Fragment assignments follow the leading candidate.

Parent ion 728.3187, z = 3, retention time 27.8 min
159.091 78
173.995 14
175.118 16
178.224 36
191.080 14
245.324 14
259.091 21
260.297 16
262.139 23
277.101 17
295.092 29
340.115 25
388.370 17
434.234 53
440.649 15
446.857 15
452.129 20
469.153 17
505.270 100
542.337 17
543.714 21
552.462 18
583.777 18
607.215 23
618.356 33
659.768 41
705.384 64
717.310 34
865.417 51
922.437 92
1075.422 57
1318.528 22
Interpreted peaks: y5 = 505.270, y9 = 922.437, Imm-W = 159.091, y7 = 705.384, b11 = 1075.422, y4 = 434.234, y8 = 865.417, b13++ = 659.768, b7 = 717.310, y6 = 618.356, b13 = 1318.528, y1 = 175.118
Sequences that fit:
1) TREGTGDADGDWGC(cam)SIASTAR	90%
Mods: carbamidomethylation on C14
Chemical formula: C86H135N29O36S
Theoretical neutral mass: 2181.9345 Da
Matched intensity: 62%
Bond coverage: 9 of 20
Stretches of unproven order: T1-D7, A8-D11, S18-A20

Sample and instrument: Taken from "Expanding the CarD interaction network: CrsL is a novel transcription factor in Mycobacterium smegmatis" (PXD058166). Sample: Mycolicibacterium smegmatis. Sample details: material: cells; genotype: wild type (untagged); time: stationary phase (24 h); medium: Middlebrook 7H9 with 0.2% glycerol and 0.05% Tween 80; extract: anti-FLAG immunoprecipitation eluate. Digest: trypsin. Spectra were recorded on Orbitrap Fusion Lumos using HCD fragmentation.